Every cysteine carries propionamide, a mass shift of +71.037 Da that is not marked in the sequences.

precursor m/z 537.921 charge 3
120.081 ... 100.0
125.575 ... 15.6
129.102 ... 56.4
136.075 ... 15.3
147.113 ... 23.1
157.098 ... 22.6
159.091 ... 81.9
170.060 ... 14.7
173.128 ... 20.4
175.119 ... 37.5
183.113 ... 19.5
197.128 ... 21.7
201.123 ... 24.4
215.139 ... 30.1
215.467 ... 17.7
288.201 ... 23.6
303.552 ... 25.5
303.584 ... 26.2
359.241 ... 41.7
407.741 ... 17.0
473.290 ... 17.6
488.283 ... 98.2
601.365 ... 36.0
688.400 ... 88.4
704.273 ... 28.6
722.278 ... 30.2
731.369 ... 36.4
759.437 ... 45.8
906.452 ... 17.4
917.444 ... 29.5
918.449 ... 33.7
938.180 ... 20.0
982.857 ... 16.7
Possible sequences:
1. QMFEGEMASLEALR, firm
Modifications: none; Molecular formula: C68H110N18O23S2; Monoisotopic mass: 1610.7433 Da; Matched intensity: 52%; Backbone bonds with an ion: 8 of 13; Protein match: protein-ribulosamine 3-kinase (FN3K, A0AAA9TNS6); Organism: Bos taurus; Measured neutral mass: 1610.741 Da; Order not shown by the fragments: Q1-E6
Fragment annotation: 120.081 -> imm F; 488.283 -> y4+; 688.400 -> y6+; 759.437 -> y7+; 359.241 -> y3+; 175.119 -> y1+; 601.365 -> y5+; 722.278 -> b6+; 704.273 -> b6-H2O+; 201.123 -> int(SL); 288.201 -> y2+; 173.128 -> int(SL-CO); 183.113 -> int(SL-H2O)

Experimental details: The sample was prepared from Bos taurus. Sample details: strain: German Holstein; material: kidney cortex and medulla; medium: total mixed ration, 15% crude protein. The digest was prepared with trypsin. Data acquired on Q Exactive HF.